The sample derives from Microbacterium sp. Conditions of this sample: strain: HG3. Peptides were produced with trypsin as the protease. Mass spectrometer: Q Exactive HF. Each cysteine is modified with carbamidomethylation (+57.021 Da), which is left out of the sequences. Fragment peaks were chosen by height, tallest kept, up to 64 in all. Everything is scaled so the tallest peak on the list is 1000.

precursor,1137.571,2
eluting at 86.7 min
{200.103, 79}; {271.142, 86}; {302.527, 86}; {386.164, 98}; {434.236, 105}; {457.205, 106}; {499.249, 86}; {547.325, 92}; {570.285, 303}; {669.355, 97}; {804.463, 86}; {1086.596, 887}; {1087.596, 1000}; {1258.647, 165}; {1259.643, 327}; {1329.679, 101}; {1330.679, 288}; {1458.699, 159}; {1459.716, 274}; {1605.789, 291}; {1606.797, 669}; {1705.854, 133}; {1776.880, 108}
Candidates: {"ALDAGAAVFEAGDPNAGSILSTAR": 0.90}
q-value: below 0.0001 | Order not fixed by the main ion series: A1-A6, G12-D13, P14-A16, G17-I19, S21-R24
Peak identities:
{200.103, 79} (AGA internal); {271.142, 86} (AGAA internal); {302.527, 86} (?); {386.164, 98} (?); {434.236, 105} (y4); {457.205, 106} (?); {499.249, 86} (b6); {547.325, 92} (y5); {570.285, 303} (b7); {669.355, 97} (b8); {804.463, 86} (y8); {1086.596, 887} (y11); {1087.596, 1000} (y11 13C); {1258.647, 165} (y13); {1259.643, 327} (?); {1329.679, 101} (y14); {1330.679, 288} (?); {1458.699, 159} (y15); {1459.716, 274} (?); {1605.789, 291} (y16); {1606.797, 669} (?); {1705.854, 133} (?); {1776.880, 108} (?)